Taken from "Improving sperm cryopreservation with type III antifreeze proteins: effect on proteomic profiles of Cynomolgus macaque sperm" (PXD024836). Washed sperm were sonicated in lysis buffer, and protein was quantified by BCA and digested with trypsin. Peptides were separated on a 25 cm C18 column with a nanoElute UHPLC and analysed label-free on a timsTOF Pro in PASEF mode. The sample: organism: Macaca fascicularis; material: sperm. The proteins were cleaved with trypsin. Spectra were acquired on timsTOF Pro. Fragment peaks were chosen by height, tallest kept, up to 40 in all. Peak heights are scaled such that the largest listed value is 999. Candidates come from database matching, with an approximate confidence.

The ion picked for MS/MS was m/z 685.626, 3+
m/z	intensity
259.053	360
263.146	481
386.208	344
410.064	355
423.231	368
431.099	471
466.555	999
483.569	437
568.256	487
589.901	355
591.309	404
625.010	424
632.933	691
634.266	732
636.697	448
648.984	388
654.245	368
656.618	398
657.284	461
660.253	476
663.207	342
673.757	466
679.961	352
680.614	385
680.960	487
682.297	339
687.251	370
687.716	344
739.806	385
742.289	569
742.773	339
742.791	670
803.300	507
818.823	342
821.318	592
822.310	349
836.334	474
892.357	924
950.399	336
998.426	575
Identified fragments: {"y7": 821.318, "y11^2": 673.757, "y12^2": 742.289, "y15^2": 892.357, "y16^3": 632.933, "y17^3": 656.618, "b9": 998.426, "b10^2": 568.256, "b12^2": 682.297, "b13^2": 739.806, "y7-H2O": 803.300, "precursor-NH3^3": 679.961, "y12^2+i": 742.791}
Candidate sequences:
1. SALNSVHC(+57.02)EHVEDEGESR (secure)
PTMs: carbamidomethylation on C8
Molecular formula: C81H127N27O34S
Calculated monoisotopic mass: 2053.8759 Da
Share of listed intensity explained: 37%
Cleavages seen: 10 of 17
Stretches of unproven order: N4-V6, C8-E9, E14-R18